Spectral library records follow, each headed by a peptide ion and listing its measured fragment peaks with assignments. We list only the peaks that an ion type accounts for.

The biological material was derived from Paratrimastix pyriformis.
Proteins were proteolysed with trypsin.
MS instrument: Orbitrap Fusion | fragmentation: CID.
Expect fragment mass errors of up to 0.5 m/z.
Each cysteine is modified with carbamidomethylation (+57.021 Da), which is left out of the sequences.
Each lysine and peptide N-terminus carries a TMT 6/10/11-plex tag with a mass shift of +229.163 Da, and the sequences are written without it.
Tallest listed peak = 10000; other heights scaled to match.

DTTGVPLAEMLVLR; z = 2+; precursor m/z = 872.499
<pre>
1041.66 [10000] <y9>
599.30 [7485] <y11++>
703.34 [6494] <b5>
604.23 [4800] <b4>
650.19 [2734] <y12++>
675.29 [2349] <a5>
1197.76 [1991] <y11>
631.28 [1843] <y5>
863.27 [1722] <prec-H2O++>
1113.53 [1185] <b9>
913.58 [1002] <b7>
1399.94 [941] <y13>
</pre>
Match confidence: 0.99

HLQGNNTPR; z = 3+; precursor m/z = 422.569
<pre>
416.88 [10000] <prec-H2O+++>
304.81 [4414] <b3++>
367.33 [3647] <b1>
658.37 [3577] <y6>
480.26 [2294] <b2>
390.32 [1351] <b5++>
384.87 [1152] <y7-H2O++>
487.23 [1105] <y4>
333.33 [1014] <b4++>
659.43 [857] <y6 13C>
373.24 [767] <y3>
450.34 [684] <y8++>
272.26 [661] <y2>
601.35 [620] <y5>
447.46 [604] <b6++>
393.92 [553] <y7++>
368.36 [534] <b1 13C>
481.34 [495] <b2 13C>
488.29 [315] <y4 13C>
786.35 [291] <y7>
608.38 [284] <b3>
665.29 [229] <b4>
</pre>
Match confidence: 0.99